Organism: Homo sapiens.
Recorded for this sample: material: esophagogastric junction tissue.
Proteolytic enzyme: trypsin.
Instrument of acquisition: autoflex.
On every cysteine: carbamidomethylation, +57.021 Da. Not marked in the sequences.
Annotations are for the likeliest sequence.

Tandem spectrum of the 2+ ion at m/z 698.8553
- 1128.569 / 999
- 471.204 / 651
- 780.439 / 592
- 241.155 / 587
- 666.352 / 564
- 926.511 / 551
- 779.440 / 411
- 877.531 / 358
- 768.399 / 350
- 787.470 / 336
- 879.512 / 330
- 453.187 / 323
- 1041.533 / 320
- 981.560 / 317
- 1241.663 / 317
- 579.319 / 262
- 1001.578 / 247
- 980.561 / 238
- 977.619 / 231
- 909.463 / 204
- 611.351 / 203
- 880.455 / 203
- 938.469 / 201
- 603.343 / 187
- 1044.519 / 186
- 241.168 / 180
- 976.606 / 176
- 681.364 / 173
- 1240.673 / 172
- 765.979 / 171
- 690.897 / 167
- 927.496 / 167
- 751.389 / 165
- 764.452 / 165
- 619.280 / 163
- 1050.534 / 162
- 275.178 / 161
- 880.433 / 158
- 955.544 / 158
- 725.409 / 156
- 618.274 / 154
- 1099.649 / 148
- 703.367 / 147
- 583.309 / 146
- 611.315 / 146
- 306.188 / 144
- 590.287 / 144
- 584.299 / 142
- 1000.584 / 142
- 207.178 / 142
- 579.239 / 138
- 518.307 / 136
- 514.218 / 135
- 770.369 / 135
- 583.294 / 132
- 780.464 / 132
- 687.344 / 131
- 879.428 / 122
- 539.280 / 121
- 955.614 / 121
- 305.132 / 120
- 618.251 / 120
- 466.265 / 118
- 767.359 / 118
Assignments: 241.155 (a2), 471.204 (b4), 579.319 (y4), 618.274 (b5), 666.352 (y5), 779.440 (y6), 926.511 (y7), 1041.533 (y8), 1128.569 (y9), 1241.663 (y10)
Proposed peptide: (+26.02)-ELSDFISYLQR 90%
Modifications: an acetaldehyde adduct on the N-terminus; Error: -5.3 ppm; Bonds covered: 7 of 10; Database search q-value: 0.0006; Taxon: Homo sapiens